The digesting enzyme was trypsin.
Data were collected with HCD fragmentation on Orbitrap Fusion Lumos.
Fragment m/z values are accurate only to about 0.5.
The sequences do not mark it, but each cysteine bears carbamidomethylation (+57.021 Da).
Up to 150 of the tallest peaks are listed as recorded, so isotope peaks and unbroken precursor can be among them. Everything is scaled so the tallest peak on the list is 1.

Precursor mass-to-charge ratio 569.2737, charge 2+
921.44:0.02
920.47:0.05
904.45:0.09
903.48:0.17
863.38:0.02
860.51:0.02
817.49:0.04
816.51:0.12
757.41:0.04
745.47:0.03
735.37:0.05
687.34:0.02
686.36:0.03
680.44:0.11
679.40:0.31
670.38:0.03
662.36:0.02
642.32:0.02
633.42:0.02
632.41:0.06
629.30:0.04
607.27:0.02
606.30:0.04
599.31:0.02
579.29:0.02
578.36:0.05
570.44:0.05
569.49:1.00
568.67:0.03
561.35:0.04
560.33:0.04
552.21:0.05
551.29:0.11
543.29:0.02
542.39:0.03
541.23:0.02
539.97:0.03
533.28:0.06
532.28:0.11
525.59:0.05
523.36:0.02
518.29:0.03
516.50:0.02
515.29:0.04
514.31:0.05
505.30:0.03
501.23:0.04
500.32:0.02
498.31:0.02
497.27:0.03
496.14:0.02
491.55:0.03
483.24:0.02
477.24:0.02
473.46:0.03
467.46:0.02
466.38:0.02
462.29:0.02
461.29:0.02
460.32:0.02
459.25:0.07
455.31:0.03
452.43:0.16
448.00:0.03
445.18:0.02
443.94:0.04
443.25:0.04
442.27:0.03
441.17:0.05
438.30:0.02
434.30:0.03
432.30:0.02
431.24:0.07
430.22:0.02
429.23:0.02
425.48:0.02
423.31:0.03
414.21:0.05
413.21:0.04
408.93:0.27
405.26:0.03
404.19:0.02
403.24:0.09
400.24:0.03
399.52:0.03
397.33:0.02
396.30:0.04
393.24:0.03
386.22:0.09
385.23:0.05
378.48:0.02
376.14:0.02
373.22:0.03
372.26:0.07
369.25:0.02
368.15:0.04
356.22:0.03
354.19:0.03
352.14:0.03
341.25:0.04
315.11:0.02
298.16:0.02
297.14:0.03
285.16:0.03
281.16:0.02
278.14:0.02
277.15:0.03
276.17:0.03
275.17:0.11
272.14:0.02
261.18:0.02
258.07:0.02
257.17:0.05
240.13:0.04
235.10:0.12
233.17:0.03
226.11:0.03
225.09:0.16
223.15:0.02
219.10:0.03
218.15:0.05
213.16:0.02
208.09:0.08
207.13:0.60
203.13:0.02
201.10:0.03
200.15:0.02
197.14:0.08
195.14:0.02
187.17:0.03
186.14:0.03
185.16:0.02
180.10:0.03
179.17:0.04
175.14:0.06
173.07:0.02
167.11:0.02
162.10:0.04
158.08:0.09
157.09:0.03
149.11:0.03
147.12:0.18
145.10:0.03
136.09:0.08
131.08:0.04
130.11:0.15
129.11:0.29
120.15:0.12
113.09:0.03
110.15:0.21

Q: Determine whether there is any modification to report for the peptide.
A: No, there is none to report.

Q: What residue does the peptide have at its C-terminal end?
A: K, lysine.

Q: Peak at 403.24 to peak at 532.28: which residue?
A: The distance between the peaks is 129.04, which fits the residue mass of glutamate (E), 129.04.

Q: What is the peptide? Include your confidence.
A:
1. SFSHFEQGAK: 99%

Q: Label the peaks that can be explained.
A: 110.15 H immonium, 120.15 F immonium, 129.11 y1-H2O, 147.12 y1, 200.15 y2-H2O, 207.13 a2, 218.15 y2, 235.10 b2, 257.17 y3-H2O, 275.17 y3, 385.23 y4-H2O, 386.22 y4-NH3, 403.24 y4, 404.19 y4 isotope, 408.93 y7^2, 431.24 a4, 441.17 b4-H2O, 452.43 y8^2, 459.25 b4, 460.32 b4 isotope, 514.31 y5-H2O, 532.28 y5, 606.30 b5, 607.27 b5 isotope, 679.40 y6, 680.44 y6 isotope, 735.37 b6, 816.51 y7, 817.49 y7 isotope, 863.38 b7, 903.48 y8, 904.45 y8 isotope, 920.47 b8, 921.44 b8 isotope

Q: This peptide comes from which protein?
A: Methyltransferase (Tb11.02.5100, Q384U7), residues 169 to 178.

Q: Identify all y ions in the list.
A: y1, y2, y3, y4, y5, y6, y7 and y8.